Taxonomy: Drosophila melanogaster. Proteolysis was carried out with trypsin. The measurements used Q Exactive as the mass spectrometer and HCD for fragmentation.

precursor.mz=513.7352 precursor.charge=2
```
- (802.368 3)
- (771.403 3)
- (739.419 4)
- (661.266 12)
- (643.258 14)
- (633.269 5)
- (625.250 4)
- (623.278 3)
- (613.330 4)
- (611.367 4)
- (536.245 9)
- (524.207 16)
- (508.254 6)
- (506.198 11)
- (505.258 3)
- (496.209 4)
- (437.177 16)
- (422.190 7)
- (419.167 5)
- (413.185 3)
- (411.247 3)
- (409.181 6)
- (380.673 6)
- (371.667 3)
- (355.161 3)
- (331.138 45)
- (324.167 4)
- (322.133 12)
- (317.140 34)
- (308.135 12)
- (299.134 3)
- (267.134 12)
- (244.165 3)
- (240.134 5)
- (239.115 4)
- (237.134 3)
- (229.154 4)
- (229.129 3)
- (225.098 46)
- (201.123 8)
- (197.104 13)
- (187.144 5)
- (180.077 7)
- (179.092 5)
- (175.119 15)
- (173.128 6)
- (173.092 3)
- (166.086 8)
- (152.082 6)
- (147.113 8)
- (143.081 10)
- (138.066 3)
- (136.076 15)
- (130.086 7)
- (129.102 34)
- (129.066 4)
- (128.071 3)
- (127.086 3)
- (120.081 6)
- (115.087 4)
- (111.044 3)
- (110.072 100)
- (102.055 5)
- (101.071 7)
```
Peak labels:
* 166.09 = y1 +F
* 267.13 = y2 +T
* 802.37 = y7
* 225.10 = b2 +HS
* 437.18 = b4 +PD
* 524.21 = b5 +S
* 661.27 = b6 +H
* 331.14 = b6^2
* 380.67 = b7^2 +V
* 419.17 = b4-H2O
* 506.20 = b5-H2O
* 643.26 = b6-H2O
* 322.13 = b6-H2O^2
* 371.67 = b7-H2O^2
* 422.19 = b8-H2O^2
* 197.10 = a2
* 409.18 = a4
* 633.27 = a6
* 173.13 = int VT-CO
* 201.12 = int VT
* 237.13 = int HV
* 324.17 = int SHV
* 536.25 = int PDSHV
* 110.07 = imm. H
* 120.08 = imm. F
ID: HSPDSHVTF
Match confidence: confident, 98%
Also possible: nothing close
PTMs: none
Elemental formula: C45H63N13O15
Calculated monoisotopic mass: 1025.4567 Da
Cleavages seen: 6 of 8
Precursor neutral mass: 1025.456 Da